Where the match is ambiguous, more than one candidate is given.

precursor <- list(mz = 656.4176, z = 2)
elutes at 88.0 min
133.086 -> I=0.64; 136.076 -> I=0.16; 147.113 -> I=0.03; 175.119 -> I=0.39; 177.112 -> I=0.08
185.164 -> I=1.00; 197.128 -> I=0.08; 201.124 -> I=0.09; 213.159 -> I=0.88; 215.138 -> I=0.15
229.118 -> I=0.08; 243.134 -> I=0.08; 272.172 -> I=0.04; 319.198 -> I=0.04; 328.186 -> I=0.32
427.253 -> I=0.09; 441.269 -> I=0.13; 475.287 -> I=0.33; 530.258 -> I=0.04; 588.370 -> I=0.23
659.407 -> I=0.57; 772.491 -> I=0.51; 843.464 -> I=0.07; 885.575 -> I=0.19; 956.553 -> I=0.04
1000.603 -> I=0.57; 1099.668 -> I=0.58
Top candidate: VLVDLIALGVATK
Confidence in the match: very strong, 99%
PTMs: none
Molecular formula: C61H110N14O17
Explained intensity: 76%
Backbone bonds with an ion: 9 of 12
Neutral mass: 1310.821 Da
Order not fixed by the main ion series: V1-L2, G9-V10, A11-T12
Peaks accounted for:
a2	185.164
b2	213.159
y11	1099.668
y10	1000.603
y7	659.407
y8	772.491
y5	475.287
internal-LVD	328.186
y6	588.370
y9	885.575
internal-LVDL	441.269
internal-DL-CO	201.124
b4	427.253
internal-DL	229.118
y3	319.198
y1	147.113

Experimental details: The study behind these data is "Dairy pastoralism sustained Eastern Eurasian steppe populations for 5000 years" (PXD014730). Sample details: organism: Homo sapiens (ancient); material: dental calculus; extract: demineralized, SP3 protein extraction. Proteolysis: trypsin. Mass spectrometer: Q Exactive.